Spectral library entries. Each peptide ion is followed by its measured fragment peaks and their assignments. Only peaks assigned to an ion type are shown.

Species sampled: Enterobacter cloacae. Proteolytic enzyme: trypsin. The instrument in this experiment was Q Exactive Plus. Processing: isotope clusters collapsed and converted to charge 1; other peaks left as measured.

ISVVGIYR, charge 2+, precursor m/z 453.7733
72.082;441 [immonium V]  86.097;999 [immonium L/I]  136.076;250 [immonium Y]  173.129;150 [a2+]  175.119;107 [y1+]
183.113;55 [b2-H2O+]  201.124;185 [b2+]  282.182;160 [b3-H2O+]  300.191;34 [b3+]  321.156;67 [y2-NH3+]
508.289;437 [y4+]  607.358;478 [y5+]  706.426;331 [y6+]  793.459;458 [y7+]
Probability correct: 0.99

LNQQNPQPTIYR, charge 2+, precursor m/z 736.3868
136.076;33 [immonium Y]  175.119;125 [y1+]  226.118;40 [internal-PQ]  228.135;70 [b2+]  243.109;54 [internal-NQ]
257.125;55 [internal-QQ]  338.182;579 [y2+]  356.195;123 [b3+]  371.169;53 [internal-NQQ]  581.273;38 [b5-NH3+]
598.292;30 [b5+]  649.369;375 [y5+]  874.479;999 [y7+]  988.522;366 [y8+]  1099.548;44 [y9-NH3+]
1116.581;145 [y9+]  1226.629;84 [y10-H2O+]  1244.637;30 [y10+]
Probability correct: 0.99

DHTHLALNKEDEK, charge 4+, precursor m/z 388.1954
110.072;332 [immonium H]  129.103;999 [y1-H2O+]  130.087;370 [y1-NH3+]  147.113;428 [y1+]  157.134;354 [internal-LA-CO]
185.129;169 [internal-LA]  239.114;180 [internal-HT]  246.104;191 [b4++]  253.094;467 [b2+]  258.145;786 [y2-H2O+]
276.156;460 [y2+]  302.646;271 [b5++]  336.130;156 [b3-H2O+]  354.142;183 [b3+]  391.184;257 [y3+]
463.208;154 [a4+]  473.190;283 [b4-H2O+]  473.746;225 [y8++]  491.201;613 [b4+]  502.215;223 [y4-H2O+]
520.226;279 [y4+]  648.324;132 [y5+]  675.323;630 [b6+]  762.364;221 [y6+]  875.451;131 [y7+]
1013.522;143 [b9-NH3+]
Probability correct: 0.99